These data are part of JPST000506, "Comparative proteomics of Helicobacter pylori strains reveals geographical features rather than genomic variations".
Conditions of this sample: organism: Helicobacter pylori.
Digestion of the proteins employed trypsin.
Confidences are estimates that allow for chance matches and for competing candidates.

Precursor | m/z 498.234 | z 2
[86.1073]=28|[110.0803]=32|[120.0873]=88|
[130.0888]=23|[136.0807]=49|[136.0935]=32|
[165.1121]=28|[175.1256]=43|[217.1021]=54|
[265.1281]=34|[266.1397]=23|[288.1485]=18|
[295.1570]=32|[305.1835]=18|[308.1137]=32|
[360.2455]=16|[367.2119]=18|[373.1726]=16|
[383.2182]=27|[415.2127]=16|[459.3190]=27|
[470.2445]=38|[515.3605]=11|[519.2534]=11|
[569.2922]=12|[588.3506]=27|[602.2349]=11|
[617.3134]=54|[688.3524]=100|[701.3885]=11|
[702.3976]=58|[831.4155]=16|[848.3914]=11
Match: FC(cam)AFSAHR 99%
Chemical formula: C44H62N14O11S
Calculated mass: 994.4443 Da
Bonds covered: 5 of 7
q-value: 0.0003
Order taken from the database: A6-R8
Fragment matches: {"383.2182": "y3", "470.2445": "y4", "617.3134": "y5", "688.3524": "y6", "848.3914": "y7", "295.1570": "y2-NH3"}